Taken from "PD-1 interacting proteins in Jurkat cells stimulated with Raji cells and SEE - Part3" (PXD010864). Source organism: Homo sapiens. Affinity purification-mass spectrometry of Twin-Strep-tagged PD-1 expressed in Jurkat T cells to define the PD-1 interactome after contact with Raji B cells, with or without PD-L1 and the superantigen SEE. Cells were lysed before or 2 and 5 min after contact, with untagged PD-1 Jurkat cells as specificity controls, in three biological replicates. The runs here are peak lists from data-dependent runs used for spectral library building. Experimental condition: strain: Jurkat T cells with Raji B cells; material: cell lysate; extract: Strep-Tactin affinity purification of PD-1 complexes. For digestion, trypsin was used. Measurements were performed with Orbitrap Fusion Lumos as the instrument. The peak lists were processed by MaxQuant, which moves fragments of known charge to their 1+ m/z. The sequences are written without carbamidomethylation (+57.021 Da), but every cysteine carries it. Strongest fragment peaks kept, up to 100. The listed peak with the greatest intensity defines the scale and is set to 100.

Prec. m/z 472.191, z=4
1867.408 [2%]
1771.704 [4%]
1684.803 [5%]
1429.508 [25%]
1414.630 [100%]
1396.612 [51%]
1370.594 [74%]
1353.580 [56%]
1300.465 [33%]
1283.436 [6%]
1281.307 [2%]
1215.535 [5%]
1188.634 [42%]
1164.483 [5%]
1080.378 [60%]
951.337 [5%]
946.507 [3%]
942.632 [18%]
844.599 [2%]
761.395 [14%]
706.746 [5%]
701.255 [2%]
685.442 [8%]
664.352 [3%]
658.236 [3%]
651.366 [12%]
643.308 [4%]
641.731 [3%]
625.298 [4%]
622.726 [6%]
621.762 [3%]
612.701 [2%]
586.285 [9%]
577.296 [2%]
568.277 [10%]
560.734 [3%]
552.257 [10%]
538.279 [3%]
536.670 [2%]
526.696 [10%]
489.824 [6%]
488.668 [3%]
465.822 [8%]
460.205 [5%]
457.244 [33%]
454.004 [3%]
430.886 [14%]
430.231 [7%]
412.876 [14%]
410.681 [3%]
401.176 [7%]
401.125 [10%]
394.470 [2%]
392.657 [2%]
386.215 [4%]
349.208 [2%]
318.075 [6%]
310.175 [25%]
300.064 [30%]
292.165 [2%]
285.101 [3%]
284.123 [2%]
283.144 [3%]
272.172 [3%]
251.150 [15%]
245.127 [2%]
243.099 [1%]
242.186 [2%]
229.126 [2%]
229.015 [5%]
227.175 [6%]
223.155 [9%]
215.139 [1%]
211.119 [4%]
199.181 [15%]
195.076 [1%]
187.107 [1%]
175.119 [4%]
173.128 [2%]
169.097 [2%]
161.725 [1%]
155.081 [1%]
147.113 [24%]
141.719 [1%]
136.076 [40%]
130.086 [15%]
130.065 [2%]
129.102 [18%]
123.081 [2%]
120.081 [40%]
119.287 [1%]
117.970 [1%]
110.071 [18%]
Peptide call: NPDDITQEEYGEFYK, carrying a calcium ion in place of two protons (+37.947 Da) at an undetermined site
Posterior probability: 0.90
Protein's organism: Homo sapiens
Explained peaks: 120.081 immonium F, 129.102 y1-H2O, 130.086 y1-NH3, 136.076 immonium Y, 147.113 y1, 195.076 b2-NH3, 229.126 y3²⁺, 292.165 y2-H2O, 310.175 y2, 457.244 y3, 568.277 y4-H2O, 586.285 y4, 625.298 y5-H2O, 643.308 y5, 951.337 b8, 1080.378 b9, 1283.436 b11-NH3, 1300.465 b11, 1429.508 b12, 1771.704 y14